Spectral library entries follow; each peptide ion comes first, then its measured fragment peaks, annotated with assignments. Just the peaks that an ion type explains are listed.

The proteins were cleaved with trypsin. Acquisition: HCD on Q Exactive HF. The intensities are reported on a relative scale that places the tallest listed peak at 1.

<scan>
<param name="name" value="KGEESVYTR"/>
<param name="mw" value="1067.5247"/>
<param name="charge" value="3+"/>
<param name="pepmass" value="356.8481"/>
<mass_to_charge>102.055 112.087 136.076 158.093 175.119 187.071 220.118 237.122 259.140 265.117 276.167 315.166 421.220 422.203 439.230 444.207 513.231 531.241 538.297</mass_to_charge>
<h>0.139 0.056 0.692 0.115 0.528 0.078 0.076 0.090 0.121 0.056 0.400 0.072 0.063 0.070 1.000 0.073 0.191 0.198 0.081</h>
<ann>"Imm-E" "Imm-R-NH3" "Imm-Y" "y_1-NH3" "y_1" "int(GE)" "y_3++" "int(YT-CO)" "y_2-NH3" "int(YT)" "y_2" "b_3" "y_3-H2O" "y_3-NH3" "y_3" "b_4" "b_5-H2O" "b_5" "y_4"</ann>
</scan>
Reliability: near certain

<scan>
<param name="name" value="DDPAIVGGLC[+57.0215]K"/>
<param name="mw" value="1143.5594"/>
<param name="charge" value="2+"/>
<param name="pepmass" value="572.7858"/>
<mass_to_charge>133.043 141.102 147.113 169.097 203.067 228.133 231.062 282.180 307.143 328.114 399.153 457.758 477.252 512.237 534.270 633.341 746.424 817.464 914.507 915.516</mass_to_charge>
<h>0.108 0.447 0.235 0.960 0.101 0.104 0.114 0.249 0.460 0.272 0.361 0.469 0.211 0.190 0.783 1.000 0.493 0.359 0.142 0.145</h>
<ann>"Imm-C(cam)" "int(PA-CO)" "y_1" "int(PA)" "a_2" "int(GGL)" "b_2" "int(PAI)" "y_2" "b_3" "b_4" "y_9++" "y_4" "b_5" "y_5" "y_6" "y_7" "y_8" "y_9" "y_9 isotope"</ann>
</scan>
Reliability: near certain

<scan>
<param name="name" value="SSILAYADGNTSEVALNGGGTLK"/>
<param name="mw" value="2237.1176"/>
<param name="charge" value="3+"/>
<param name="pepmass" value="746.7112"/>
<mass_to_charge>102.055 129.103 130.087 136.076 147.113 157.134 175.072 185.129 187.071 201.124 207.113 227.175 235.108 270.145 273.120 288.155 401.239 454.266 472.276 475.290 532.308 629.319 646.351 759.433 830.476 929.540 1058.581</mass_to_charge>
<h>0.326 0.179 0.164 0.576 0.218 0.162 0.143 0.147 0.138 0.167 0.125 0.204 0.148 0.861 0.153 0.712 0.251 0.167 0.201 0.117 0.337 0.134 0.709 0.598 1.000 0.425 0.223</h>
<ann>"Imm-E" "y_1-H2O" "y_1-NH3" "Imm-Y" "y_1" "int(LA-CO)" "b_2" "int(LA)" "int(AD)" "y_4-NH3++" "int(AY-CO)" "int(IL)" "int(AY)" "b_3-H2O" "int(GNT)" "b_3" "b_4" "b_5-H2O" "b_5" "y_5" "y_6" "y_7-NH3" "y_7" "y_8" "y_9" "y_10" "y_11"</ann>
</scan>
Reliability: near certain

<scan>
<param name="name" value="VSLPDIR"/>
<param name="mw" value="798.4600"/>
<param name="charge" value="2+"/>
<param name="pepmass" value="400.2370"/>
<mass_to_charge>158.093 159.113 169.097 173.128 175.119 187.108 201.124 213.087 250.645 271.176 282.181 288.203 307.186 326.172 403.230 483.255 500.282 613.367 700.398</mass_to_charge>
<h>0.036 0.148 0.067 0.044 0.220 0.165 0.018 0.052 0.184 0.078 0.058 1.000 0.017 0.021 0.043 0.052 0.355 0.130 0.304</h>
<ann>"y_1-NH3" "a_2" "b_2-H2O" "int(SL-CO)" "y_1" "b_2" "int(SL)" "int(PD)" "y_4++" "y_2-NH3" "b_3-H2O" "y_2" "y_5++" "int(LPD)" "y_3" "y_4-NH3" "y_4" "y_5" "y_6"</ann>
</scan>
Reliability: near certain

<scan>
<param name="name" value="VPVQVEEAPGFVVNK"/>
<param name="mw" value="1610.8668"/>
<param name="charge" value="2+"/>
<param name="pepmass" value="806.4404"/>
<mass_to_charge>101.072 120.081 129.102 147.113 169.133 197.128 226.118 228.134 244.129 261.155 296.197 302.150 325.187 360.223 396.261 401.218 424.255 459.293 500.287 523.321 652.367 682.339 756.904 760.434 781.410 831.468 852.446 960.518 1006.518 1089.555 1153.586 1188.618 1299.660 1316.691 1415.755</mass_to_charge>
<h>0.144 0.368 0.430 0.244 0.724 1.000 0.181 0.282 0.173 0.628 0.183 0.132 0.699 0.435 0.118 0.243 0.688 0.171 0.158 0.164 0.138 0.124 0.249 0.820 0.170 0.348 0.378 0.188 0.169 0.463 0.198 0.400 0.148 0.165 0.255</h>
<ann>"Imm-Q" "Imm-F" "y_1-H2O" "y_1" "a_2" "b_2" "int(APG)" "int(VQ)" "y_2-NH3" "y_2" "b_3" "int(PGF)" "int(PVQ)" "y_3" "a_4" "int(PGFV)" "b_4" "y_4" "int(PGFVV)" "b_5" "b_6" "int(PVQVEE)" "y_14++" "y_7" "b_7" "y_8" "b_8" "y_9" "b_10" "y_10" "b_11" "y_11" "y_12-NH3" "y_12" "y_13"</ann>
</scan>
Reliability: near certain

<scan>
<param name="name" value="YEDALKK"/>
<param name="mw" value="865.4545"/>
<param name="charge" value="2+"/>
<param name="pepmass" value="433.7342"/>
<mass_to_charge>102.055 129.103 130.086 136.076 147.113 265.118 275.208 293.114 300.155 316.115 459.331 574.356 685.384 703.400</mass_to_charge>
<h>0.044 1.000 0.082 0.752 0.124 0.187 0.072 0.046 0.056 0.040 0.033 0.132 0.035 0.104</h>
<ann>"Imm-E" "y_1-H2O" "y_1-NH3" "Imm-Y" "y_1" "a_2" "y_2" "b_2" "int(DAL)" "int(EDA)" "y_4" "y_5" "y_6-H2O" "y_6"</ann>
</scan>
Reliability: near certain